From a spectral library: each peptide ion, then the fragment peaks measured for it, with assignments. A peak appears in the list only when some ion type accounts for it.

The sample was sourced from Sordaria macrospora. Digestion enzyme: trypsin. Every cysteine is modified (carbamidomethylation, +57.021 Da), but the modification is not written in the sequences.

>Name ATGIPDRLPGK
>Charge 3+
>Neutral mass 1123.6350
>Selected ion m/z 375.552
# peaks
MZ: 84.081 rel_int: 20 label: imm K-NH3
MZ: 86.097 rel_int: 76 label: imm L/I
MZ: 129.103 rel_int: 18 label: y1-H2O
MZ: 130.086 rel_int: 10 label: y1-NH3
MZ: 143.118 rel_int: 59 label: int GI-CO
MZ: 145.097 rel_int: 32 label: a2
MZ: 147.112 rel_int: 12 label: y1
MZ: 155.081 rel_int: 3 label: b2-H2O
MZ: 159.076 rel_int: 2 label: int TG
MZ: 171.114 rel_int: 7 label: int GI
MZ: 173.092 rel_int: 21 label: b2
MZ: 204.134 rel_int: 3 label: y2
MZ: 212.102 rel_int: 10 label: b3-H2O
MZ: 283.177 rel_int: 3 label: y3-H2O
MZ: 285.686 rel_int: 2 label: y5^2+
MZ: 301.187 rel_int: 8 label: y3
MZ: 369.188 rel_int: 9 label: int PDR
MZ: 382.725 rel_int: 2 label: y7-H2O^2+
MZ: 383.216 rel_int: 2 label: y7-NH3^2+
MZ: 391.729 rel_int: 84 label: y7^2+
MZ: 448.275 rel_int: 8 label: y8^2+
MZ: 482.272 rel_int: 13 label: int IPDR
MZ: 570.369 rel_int: 9 label: y5
MZ: 636.341 rel_int: 17 label: int PDRLPG
MZ: 685.394 rel_int: 12 label: y6
MZ: 764.438 rel_int: 5 label: y7-H2O
MZ: 782.451 rel_int: 100 label: y7
Conf.: high

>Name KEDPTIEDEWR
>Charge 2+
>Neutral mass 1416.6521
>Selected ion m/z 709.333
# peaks
MZ: 101.106 rel_int: 5 label: a1
MZ: 175.119 rel_int: 5 label: y1
MZ: 199.108 rel_int: 4 label: int PT
MZ: 240.134 rel_int: 12 label: b2-H2O
MZ: 241.118 rel_int: 2 label: b2-NH3
MZ: 258.145 rel_int: 4 label: b2
MZ: 344.173 rel_int: 1 label: y2-NH3
MZ: 355.161 rel_int: 5 label: b3-H2O
MZ: 356.145 rel_int: 7 label: b3-NH3
MZ: 361.198 rel_int: 16 label: y2
MZ: 373.172 rel_int: 35 label: b3
MZ: 490.240 rel_int: 13 label: y3
MZ: 523.252 rel_int: 2 label: y8^2+
MZ: 556.260 rel_int: 2 label: int PTIED
MZ: 605.269 rel_int: 6 label: y4
MZ: 684.355 rel_int: 2 label: b6
MZ: 700.329 rel_int: 2 label: parent-H2O^2+
MZ: 700.817 rel_int: 3 label: parent-NH3^2+
MZ: 734.309 rel_int: 13 label: y5
MZ: 813.398 rel_int: 1 label: b7
MZ: 847.396 rel_int: 7 label: y6
MZ: 928.419 rel_int: 5 label: b8
MZ: 948.437 rel_int: 10 label: y7
MZ: 1027.481 rel_int: 3 label: y8-H2O
MZ: 1028.462 rel_int: 1 label: y8-NH3
MZ: 1045.498 rel_int: 100 label: y8
MZ: 1057.457 rel_int: 5 label: b9
MZ: 1160.515 rel_int: 29 label: y9
MZ: 1271.543 rel_int: 4 label: y10-H2O
MZ: 1289.555 rel_int: 18 label: y10
Conf.: high

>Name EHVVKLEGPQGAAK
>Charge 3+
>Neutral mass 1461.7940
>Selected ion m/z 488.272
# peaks
MZ: 101.070 rel_int: 4 label: imm Q
MZ: 102.055 rel_int: 6 label: a1
MZ: 110.071 rel_int: 29 label: imm H
MZ: 127.086 rel_int: 6 label: int GP-CO
MZ: 129.102 rel_int: 100 label: y1-H2O
MZ: 130.087 rel_int: 27 label: y1-NH3
MZ: 147.113 rel_int: 31 label: y1
MZ: 155.081 rel_int: 5 label: int GP
MZ: 209.140 rel_int: 4 label: int HV-CO
MZ: 218.149 rel_int: 15 label: y2
MZ: 226.119 rel_int: 6 label: int PQ
MZ: 228.171 rel_int: 7 label: int VK
MZ: 237.135 rel_int: 5 label: int HV
MZ: 239.114 rel_int: 5 label: a2
MZ: 249.098 rel_int: 93 label: b2-H2O
MZ: 267.109 rel_int: 50 label: b2
MZ: 283.140 rel_int: 8 label: int GPQ
MZ: 286.163 rel_int: 12 label: y6^2+
MZ: 289.190 rel_int: 7 label: y3
MZ: 344.713 rel_int: 3 label: b6-H2O^2+
MZ: 346.208 rel_int: 22 label: y4
MZ: 348.167 rel_int: 38 label: b3-H2O
MZ: 366.177 rel_int: 27 label: b3
MZ: 440.320 rel_int: 10 label: int VVKL
MZ: 447.235 rel_int: 19 label: b4-H2O
MZ: 457.240 rel_int: 11 label: y5-NH3
MZ: 465.245 rel_int: 10 label: b4
MZ: 474.269 rel_int: 4 label: y5
MZ: 482.270 rel_int: 33 label: parent-H2O^3+
MZ: 499.784 rel_int: 30 label: y10^2+
MZ: 571.317 rel_int: 20 label: y6
MZ: 598.854 rel_int: 17 label: y12^2+
MZ: 628.340 rel_int: 65 label: y7
MZ: 688.414 rel_int: 7 label: b6-H2O
MZ: 739.370 rel_int: 12 label: y8-H2O
MZ: 757.384 rel_int: 44 label: y8
MZ: 817.457 rel_int: 6 label: b7-H2O
MZ: 852.454 rel_int: 3 label: y9-H2O
MZ: 870.466 rel_int: 49 label: y9
MZ: 874.479 rel_int: 6 label: b8-H2O
MZ: 998.561 rel_int: 12 label: y10
MZ: 1097.630 rel_int: 25 label: y11
MZ: 1333.755 rel_int: 48 label: y13
Conf.: high

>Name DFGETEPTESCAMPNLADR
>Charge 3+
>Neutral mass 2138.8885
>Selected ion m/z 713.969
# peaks
MZ: 171.113 rel_int: 2 label: int PT-CO
MZ: 175.119 rel_int: 11 label: y1
MZ: 187.071 rel_int: 2 label: int GE
MZ: 199.108 rel_int: 3 label: int PT
MZ: 212.103 rel_int: 4 label: int PN
MZ: 213.087 rel_int: 2 label: int ET-H2O
MZ: 231.096 rel_int: 3 label: int ET
MZ: 235.107 rel_int: 20 label: a2
MZ: 263.102 rel_int: 7 label: b2
MZ: 270.109 rel_int: 2 label: int GET-H2O
MZ: 288.118 rel_int: 2 label: int GET
MZ: 290.146 rel_int: 2 label: y2
MZ: 310.138 rel_int: 4 label: int TEP-H2O
MZ: 319.106 rel_int: 2 label: int SCA
MZ: 320.125 rel_int: 4 label: b3
MZ: 325.189 rel_int: 2 label: int PNL
MZ: 328.150 rel_int: 4 label: int TEP
MZ: 343.185 rel_int: 11 label: y6^2+
MZ: 361.181 rel_int: 8 label: y3
MZ: 408.706 rel_int: 2 label: y7^2+
MZ: 415.183 rel_int: 3 label: int PTES
MZ: 421.171 rel_int: 2 label: a4
MZ: 449.165 rel_int: 3 label: b4
MZ: 474.268 rel_int: 5 label: y4
MZ: 532.204 rel_int: 3 label: b5-H2O
MZ: 550.216 rel_int: 2 label: b5
MZ: 588.311 rel_int: 7 label: y5
MZ: 646.248 rel_int: 4 label: int PTESCA
MZ: 661.248 rel_int: 6 label: b6-H2O
MZ: 668.341 rel_int: 4 label: y6-NH3
MZ: 679.254 rel_int: 8 label: b6
MZ: 685.362 rel_int: 100 label: y6
MZ: 731.324 rel_int: 5 label: y13^2+
MZ: 816.402 rel_int: 21 label: y7
MZ: 859.341 rel_int: 3 label: b8-H2O
MZ: 877.359 rel_int: 3 label: b8
MZ: 887.440 rel_int: 20 label: y8
MZ: 988.387 rel_int: 3 label: b9-H2O
MZ: 1006.403 rel_int: 4 label: b9
MZ: 1047.474 rel_int: 7 label: y9
MZ: 1134.501 rel_int: 12 label: y10
MZ: 1263.559 rel_int: 4 label: y11
MZ: 1306.480 rel_int: 3 label: b12-H2O
MZ: 1324.495 rel_int: 3 label: b12
MZ: 1461.639 rel_int: 4 label: y13
Conf.: high

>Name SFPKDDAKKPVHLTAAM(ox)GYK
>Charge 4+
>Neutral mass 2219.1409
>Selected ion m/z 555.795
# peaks
MZ: 200.140 rel_int: 3 label: int AK
MZ: 207.112 rel_int: 100 label: a2
MZ: 215.139 rel_int: 1 label: int LT
MZ: 223.153 rel_int: 1 label: int HL-CO
MZ: 226.154 rel_int: 9 label: int PK
MZ: 235.107 rel_int: 6 label: b2
MZ: 251.150 rel_int: 1 label: int HL
MZ: 257.198 rel_int: 1 label: int KK
MZ: 310.176 rel_int: 1 label: y2
MZ: 334.187 rel_int: 1 label: int PVH
MZ: 341.183 rel_int: 5 label: int PKD
MZ: 359.154 rel_int: 1 label: int KDD
MZ: 367.199 rel_int: 2 label: y3
MZ: 450.235 rel_int: 2 label: y4-CH4SO
MZ: 456.207 rel_int: 14 label: int PKDD
MZ: 462.283 rel_int: 1 label: int KPVH
MZ: 504.252 rel_int: 3 label: y9^2+
MZ: 521.267 rel_int: 2 label: y5-CH4SO
MZ: 527.245 rel_int: 4 label: int PKDDA
MZ: 551.293 rel_int: 2 label: parent-H2O^4+
MZ: 585.270 rel_int: 2 label: y5
MZ: 592.305 rel_int: 5 label: y6-CH4SO
MZ: 655.336 rel_int: 4 label: int PKDDAK
MZ: 656.309 rel_int: 9 label: y6
MZ: 690.304 rel_int: 5 label: b6
MZ: 693.356 rel_int: 15 label: y7-CH4SO
MZ: 757.354 rel_int: 20 label: y7
MZ: 806.438 rel_int: 4 label: y8-CH4SO
MZ: 870.426 rel_int: 5 label: y8
MZ: 871.444 rel_int: 4 label: b8-H2O
MZ: 1139.620 rel_int: 2 label: y11-CH4SO
MZ: 1203.602 rel_int: 2 label: y11
MZ: 1331.694 rel_int: 3 label: y12
MZ: 1760.884 rel_int: 4 label: y16
Conf.: high